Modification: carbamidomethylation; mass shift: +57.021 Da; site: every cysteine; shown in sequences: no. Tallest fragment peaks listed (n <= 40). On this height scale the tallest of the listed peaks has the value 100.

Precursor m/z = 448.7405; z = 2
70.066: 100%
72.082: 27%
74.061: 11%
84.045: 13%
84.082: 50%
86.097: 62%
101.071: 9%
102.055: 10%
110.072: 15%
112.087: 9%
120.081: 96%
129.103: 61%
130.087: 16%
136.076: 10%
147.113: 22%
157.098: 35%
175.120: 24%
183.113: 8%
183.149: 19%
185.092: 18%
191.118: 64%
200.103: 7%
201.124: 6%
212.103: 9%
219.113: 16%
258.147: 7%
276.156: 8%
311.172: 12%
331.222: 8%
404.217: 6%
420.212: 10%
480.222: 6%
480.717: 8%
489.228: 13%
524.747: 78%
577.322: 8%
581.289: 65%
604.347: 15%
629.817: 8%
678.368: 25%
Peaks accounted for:
74.061: imm(T)
84.045: imm(E-18)
84.082: imm(K-17)
86.097: imm(L/I)
102.055: imm(E)
120.081: imm(F)
129.103: y1-18
130.087: y1-17
147.113: y1
191.118: a2
219.113: b2
258.147: y2-18
276.156: y2
404.217: y7-18^2
577.322: y5
678.368: y6
Best hit: AFTSTLEK
Confidence: 0.99
Modified residues: none | Molecular formula: C40H65N9O14 | Theoretical neutral mass: 895.4651 Da | Mass error: +1.5 ppm | Backbone bonds with an ion: 4 of 7 | Protein's organism: Homo sapiens | Neutral mass: 895.466 Da

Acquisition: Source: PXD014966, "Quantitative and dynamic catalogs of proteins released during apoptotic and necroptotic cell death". organism=Homo sapiens. Experimental condition: time: 7 h; method: label-free. Proteolysis was carried out with trypsin. The peptide ions were fragmented by HCD.